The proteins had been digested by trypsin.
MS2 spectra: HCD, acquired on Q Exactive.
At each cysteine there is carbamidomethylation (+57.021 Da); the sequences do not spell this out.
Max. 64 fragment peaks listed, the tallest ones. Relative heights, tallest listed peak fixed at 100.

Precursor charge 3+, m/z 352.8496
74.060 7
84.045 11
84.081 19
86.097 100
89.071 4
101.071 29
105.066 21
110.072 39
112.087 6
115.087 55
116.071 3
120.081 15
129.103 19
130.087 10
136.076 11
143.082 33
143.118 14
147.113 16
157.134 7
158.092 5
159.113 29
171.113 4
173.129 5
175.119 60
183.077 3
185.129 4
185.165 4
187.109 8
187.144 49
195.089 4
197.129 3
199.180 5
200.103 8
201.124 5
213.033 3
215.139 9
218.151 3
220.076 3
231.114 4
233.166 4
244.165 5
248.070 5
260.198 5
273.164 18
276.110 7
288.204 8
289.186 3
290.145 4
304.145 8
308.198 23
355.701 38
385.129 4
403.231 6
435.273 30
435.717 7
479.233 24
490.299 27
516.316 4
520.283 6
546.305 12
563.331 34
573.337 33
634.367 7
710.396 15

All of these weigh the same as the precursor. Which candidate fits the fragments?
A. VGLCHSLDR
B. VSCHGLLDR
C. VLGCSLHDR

VSCHGLLDR (B). b and y ions matched: 4 for A, 10 for B and 3 for C.

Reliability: 99%
Assignments:
ion	m/z
y1	175.12
y2	290.15
y3	403.23
y4	516.32
y5	573.34
y6	710.40
y6++	355.70
y7++	435.72
y8++	479.23
b2	187.11
y1-NH3	158.09
a2	159.11
internal-SCH	385.13
imm. L/I	86.10
imm. H	110.07
imm. R-NH3	112.09